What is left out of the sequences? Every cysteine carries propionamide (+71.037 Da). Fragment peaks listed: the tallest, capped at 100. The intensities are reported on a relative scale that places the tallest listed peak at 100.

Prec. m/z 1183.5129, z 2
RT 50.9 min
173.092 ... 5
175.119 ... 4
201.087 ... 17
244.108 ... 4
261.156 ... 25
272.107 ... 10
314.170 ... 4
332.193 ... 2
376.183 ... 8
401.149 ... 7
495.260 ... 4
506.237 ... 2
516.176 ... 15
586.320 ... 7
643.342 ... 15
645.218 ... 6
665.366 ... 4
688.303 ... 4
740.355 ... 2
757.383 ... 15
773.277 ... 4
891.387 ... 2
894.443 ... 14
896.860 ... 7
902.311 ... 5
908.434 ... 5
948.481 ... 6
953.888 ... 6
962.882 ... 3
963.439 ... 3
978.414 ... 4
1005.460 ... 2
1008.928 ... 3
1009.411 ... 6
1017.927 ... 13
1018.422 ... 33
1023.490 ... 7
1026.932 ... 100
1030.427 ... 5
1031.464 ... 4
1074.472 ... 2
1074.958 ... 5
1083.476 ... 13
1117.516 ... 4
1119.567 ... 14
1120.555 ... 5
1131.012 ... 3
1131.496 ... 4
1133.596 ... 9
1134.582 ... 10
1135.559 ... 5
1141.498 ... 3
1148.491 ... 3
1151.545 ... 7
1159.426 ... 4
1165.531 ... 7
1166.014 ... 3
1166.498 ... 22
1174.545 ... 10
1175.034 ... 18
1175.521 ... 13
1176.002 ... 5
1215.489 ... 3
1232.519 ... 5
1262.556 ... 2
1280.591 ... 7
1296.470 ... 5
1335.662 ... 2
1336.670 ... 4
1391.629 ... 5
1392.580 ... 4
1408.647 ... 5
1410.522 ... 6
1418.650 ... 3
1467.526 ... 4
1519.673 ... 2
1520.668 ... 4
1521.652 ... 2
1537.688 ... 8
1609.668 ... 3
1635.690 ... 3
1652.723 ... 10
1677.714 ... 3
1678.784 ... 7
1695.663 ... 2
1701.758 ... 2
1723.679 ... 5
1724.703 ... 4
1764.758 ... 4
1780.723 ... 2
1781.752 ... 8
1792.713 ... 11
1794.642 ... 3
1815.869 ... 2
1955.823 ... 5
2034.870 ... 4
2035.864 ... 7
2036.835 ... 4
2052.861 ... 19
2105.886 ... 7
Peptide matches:
- AEIPCEDEQEQEHNGPLDNK (confidence 0.99)
Modifications: only the fixed ones
Chemical formula: C96H148N28O40S
Calculated monoisotopic mass: 2365.0128 Da
Share of listed intensity explained: 60%
Bonds covered: 16 of 19
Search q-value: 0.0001
Assignments: a2 (173.092) | b2 (201.087) | y2 (261.156) | internal PC (272.107) | b3 (314.170) | y3 (376.183) | internal PCE (401.149) | internal PCED (516.176) | y5 (586.320) | y6 (643.342) | internal PCEDE (645.218) | y7-NH3 (740.355) | y7 (757.383) | internal PCEDEQ (773.277) | y15²⁺ (891.387) | y8 (894.443) | y16²⁺ (978.414) | y17-H2O²⁺ (1017.927) | y17-NH3²⁺ (1018.422) | y9 (1023.490) | y17²⁺ (1026.932) | y18-H2O²⁺ (1074.472) | y18-NH3²⁺ (1074.958) | y18²⁺ (1083.476) | y10 (1151.545) | b10 (1215.489) | y11 (1280.591) | y12-NH3 (1391.629) | y12 (1408.647) | y13-H2O (1519.673) | y13-NH3 (1520.668) | y13 (1537.688) | b13 (1609.668) | y14-NH3 (1635.690) | y14 (1652.723) | b14 (1723.679) | y15-NH3 (1764.758) | b15 (1780.723) | y15 (1781.752) | y16 (1955.823) | y17-H2O (2034.870) | y17-NH3 (2035.864) | y17 (2052.861) | b18 (2105.886)

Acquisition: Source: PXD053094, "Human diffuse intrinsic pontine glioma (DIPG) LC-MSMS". Sample species: Homo sapiens. Sample details: material: anti-Flag immunoprecipitate from whole-cell lysate; extract: Flag affinity pull-down, SDS-PAGE gel bands. Digested with trypsin. How were the spectra acquired? On Q Exactive HF, using HCD.